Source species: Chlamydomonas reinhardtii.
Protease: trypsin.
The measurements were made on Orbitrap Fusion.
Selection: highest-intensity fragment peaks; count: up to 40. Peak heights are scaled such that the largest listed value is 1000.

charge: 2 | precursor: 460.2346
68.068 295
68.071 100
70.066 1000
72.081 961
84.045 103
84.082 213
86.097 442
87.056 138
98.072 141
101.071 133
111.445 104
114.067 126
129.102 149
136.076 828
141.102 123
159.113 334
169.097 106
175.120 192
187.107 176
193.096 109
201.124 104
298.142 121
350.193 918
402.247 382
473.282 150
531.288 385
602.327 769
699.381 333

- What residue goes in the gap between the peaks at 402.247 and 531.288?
  A gap of 129.041 fits glutamate (E), residue mass 129.043.

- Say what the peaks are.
  175.120: y1 +R, 402.247: y3 +VQ, 531.288: y4 +E, 602.327: y5 +A, 699.381: y6 +P, 350.193: y6 2+, 193.096: a2, 141.102: PA-CO internal, 169.097: PA internal, 298.142: PAE internal, 70.066: P immonium, 72.081: V immonium, 84.045: E-H2O immonium, 101.071: Q immonium, 136.076: Y immonium

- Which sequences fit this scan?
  {"YGPAEVQR": "99%"}

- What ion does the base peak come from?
  m/z 70.066 is labelled P immonium, which refers to the immonium ion of proline.

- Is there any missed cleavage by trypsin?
  No missed cleavages.

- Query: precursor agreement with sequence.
  The theoretical value, m/z 460.2352, yields a relative error of -1.4 ppm.